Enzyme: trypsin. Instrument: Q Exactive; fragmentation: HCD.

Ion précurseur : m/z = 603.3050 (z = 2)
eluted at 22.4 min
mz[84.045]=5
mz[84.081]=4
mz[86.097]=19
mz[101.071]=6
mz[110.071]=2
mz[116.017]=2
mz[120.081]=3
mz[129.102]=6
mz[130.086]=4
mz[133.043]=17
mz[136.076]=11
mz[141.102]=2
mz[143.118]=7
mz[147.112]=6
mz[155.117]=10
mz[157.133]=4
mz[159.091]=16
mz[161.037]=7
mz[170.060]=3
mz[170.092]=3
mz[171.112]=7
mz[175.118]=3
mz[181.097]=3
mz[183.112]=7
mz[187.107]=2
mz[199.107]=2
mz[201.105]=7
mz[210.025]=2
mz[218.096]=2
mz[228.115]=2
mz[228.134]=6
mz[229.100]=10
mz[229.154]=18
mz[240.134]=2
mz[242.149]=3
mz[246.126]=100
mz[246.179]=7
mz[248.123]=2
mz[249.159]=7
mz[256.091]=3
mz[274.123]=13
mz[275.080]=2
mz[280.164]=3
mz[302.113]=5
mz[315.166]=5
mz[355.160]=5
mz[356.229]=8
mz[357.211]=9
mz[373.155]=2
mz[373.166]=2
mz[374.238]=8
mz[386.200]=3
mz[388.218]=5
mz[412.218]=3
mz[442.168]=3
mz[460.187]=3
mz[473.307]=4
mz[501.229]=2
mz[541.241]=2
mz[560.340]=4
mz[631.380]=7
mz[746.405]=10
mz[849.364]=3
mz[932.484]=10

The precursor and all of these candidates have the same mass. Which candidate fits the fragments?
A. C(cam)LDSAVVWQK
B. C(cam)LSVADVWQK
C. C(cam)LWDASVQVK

(C)

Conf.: very high
Fragment annotation: 147.112 -> y(1), 246.179 -> y(2), 374.238 -> y(3), 473.307 -> y(4), 560.340 -> y(5), 631.380 -> y(6), 746.405 -> y(7), 932.484 -> y(8), 274.123 -> b(2), 129.102 -> y(1)-18, 130.086 -> y(1)-17, 229.154 -> y(2)-17, 356.229 -> y(3)-18, 357.211 -> y(3)-17, 133.043 -> a(1), 246.126 -> a(2), 187.107 -> internal SV, 228.134 -> internal VQ, 302.113 -> internal WD, 315.166 -> internal SVQ, 386.200 -> internal ASVQ, 84.045 -> imm Q-17, 84.081 -> imm K-17, 86.097 -> imm L/I, 101.071 -> imm Q, 159.091 -> imm W